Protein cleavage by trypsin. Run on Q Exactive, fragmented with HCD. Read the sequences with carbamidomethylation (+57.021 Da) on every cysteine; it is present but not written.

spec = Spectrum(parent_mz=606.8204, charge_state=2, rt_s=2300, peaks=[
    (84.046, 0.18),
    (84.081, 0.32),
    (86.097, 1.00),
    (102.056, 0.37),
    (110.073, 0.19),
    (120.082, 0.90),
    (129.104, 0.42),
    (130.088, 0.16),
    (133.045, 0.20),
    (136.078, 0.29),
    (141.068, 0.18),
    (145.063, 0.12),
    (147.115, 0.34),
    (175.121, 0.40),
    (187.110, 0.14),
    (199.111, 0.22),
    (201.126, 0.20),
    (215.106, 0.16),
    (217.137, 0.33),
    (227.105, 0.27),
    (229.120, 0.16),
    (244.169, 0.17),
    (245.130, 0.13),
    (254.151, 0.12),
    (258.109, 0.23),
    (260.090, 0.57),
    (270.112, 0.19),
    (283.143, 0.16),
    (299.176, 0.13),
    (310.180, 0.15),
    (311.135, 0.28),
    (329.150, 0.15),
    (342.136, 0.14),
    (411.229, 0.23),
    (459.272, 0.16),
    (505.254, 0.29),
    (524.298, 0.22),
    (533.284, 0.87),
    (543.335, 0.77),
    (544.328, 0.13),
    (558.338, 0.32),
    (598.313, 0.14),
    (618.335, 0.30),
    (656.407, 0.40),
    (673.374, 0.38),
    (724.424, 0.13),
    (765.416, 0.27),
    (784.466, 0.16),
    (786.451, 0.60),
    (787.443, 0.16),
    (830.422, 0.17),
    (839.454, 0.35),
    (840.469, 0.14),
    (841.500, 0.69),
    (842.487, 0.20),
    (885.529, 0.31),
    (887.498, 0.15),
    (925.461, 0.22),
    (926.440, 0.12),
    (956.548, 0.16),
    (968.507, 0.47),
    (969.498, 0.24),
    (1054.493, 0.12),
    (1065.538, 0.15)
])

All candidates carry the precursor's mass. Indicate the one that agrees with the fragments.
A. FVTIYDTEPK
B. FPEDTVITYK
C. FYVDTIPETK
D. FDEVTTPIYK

B. Number of matched b and y ions: 4 for A, 10 for B, 4 for C and 4 for D.

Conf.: 99%
What each peak is: 147.115 y1, 310.180 y2, 411.229 y3, 524.298 y4, 724.424 y6, 839.454 y7, 968.507 y8, 1065.538 y9, 533.284 y9 2+, 245.130 b2, 129.104 y1-H2O, 130.088 y1-NH3, 217.137 a2, 598.313 precursor-NH3 2+, 84.046 imm. E-H2O, 84.081 imm. K-NH3, 86.097 imm. L/I, 102.056 imm. E, 120.082 imm. F, 136.078 imm. Y